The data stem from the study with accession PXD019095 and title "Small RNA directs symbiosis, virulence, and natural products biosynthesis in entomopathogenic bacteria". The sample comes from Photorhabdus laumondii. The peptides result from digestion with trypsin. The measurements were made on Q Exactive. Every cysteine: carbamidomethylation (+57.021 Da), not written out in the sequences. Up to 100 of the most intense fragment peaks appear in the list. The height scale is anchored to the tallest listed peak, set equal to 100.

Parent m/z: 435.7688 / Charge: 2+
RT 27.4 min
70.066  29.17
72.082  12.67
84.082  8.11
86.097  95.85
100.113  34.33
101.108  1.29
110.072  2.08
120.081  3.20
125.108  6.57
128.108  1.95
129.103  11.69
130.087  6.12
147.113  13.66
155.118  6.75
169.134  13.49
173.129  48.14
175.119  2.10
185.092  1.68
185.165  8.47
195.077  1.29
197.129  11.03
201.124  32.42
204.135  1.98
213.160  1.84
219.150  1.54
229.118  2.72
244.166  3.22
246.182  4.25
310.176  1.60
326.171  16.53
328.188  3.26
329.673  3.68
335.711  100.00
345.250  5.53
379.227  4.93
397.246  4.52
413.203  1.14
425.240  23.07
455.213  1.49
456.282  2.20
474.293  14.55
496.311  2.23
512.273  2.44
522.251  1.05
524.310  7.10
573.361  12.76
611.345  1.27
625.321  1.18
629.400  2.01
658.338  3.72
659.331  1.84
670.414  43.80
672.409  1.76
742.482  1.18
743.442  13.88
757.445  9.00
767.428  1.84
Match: LSPVEVVK [confident]
Modified residues: none
Theoretical neutral mass: 869.5222 Da
Error: +1.0 ppm
Share of listed intensity explained: 83%
Cleavages seen: 7 of 7
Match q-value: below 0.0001
Protein match: Pyridoxine/pyridoxamine 5'-phosphate oxidase (pdxH, Q7N3W5)
Location: 120-127
Species: Photorhabdus laumondii
Order not fixed by the main ion series: none
Peak assignments: y1 at 147.113, y2 at 246.182, y3 at 345.250, y4 at 474.293, y5 at 573.361, y6 at 670.414, y6^2 at 335.711, y7 at 757.445, y7^2 at 379.227, b2 at 201.124, b4 at 397.246, y1-H2O at 129.103, y1-NH3 at 130.087, y4-H2O at 456.282, a2 at 173.129, int PV-CO at 169.134, int SP at 185.092, int PV at 197.129, int VE at 229.118, int VEV-H2O at 310.176, int PVE at 326.171, int VEV at 328.188, int SPVE at 413.203, int PVEV at 425.240, int PVEVV at 524.310, imm. P at 70.066, imm. V at 72.082, imm. K-NH3 at 84.082, imm. L/I at 86.097, imm. K at 101.108